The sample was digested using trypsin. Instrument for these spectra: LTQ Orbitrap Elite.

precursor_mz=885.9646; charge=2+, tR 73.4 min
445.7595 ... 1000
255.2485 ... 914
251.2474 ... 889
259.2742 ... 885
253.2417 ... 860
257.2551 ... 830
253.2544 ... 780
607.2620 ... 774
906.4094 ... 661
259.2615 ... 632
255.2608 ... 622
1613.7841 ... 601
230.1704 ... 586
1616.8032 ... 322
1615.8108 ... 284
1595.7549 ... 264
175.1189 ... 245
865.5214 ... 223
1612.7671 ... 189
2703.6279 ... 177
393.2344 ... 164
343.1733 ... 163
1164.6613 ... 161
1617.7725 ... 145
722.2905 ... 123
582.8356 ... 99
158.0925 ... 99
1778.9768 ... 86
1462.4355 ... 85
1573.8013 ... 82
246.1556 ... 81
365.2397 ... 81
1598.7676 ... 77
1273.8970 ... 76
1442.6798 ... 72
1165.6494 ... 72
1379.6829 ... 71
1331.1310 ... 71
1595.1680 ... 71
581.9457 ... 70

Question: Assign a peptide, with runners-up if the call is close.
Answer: (+229.16)-YK(+229.16)DALDSC(+57.02)NAR (confident)

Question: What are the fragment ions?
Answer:
y1-NH3+	158.09
y1+	175.12
cleaved tag	230.17
y2+	246.16
y3-NH3+	343.17
a1+	365.24
b1+	393.23
b6++	582.84
y5+	607.26
y6+	722.29
b3+	865.52
y8+	906.41
b6+	1164.66

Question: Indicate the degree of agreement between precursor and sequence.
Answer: Error in ppm: +0.6 (calculated m/z 885.9641).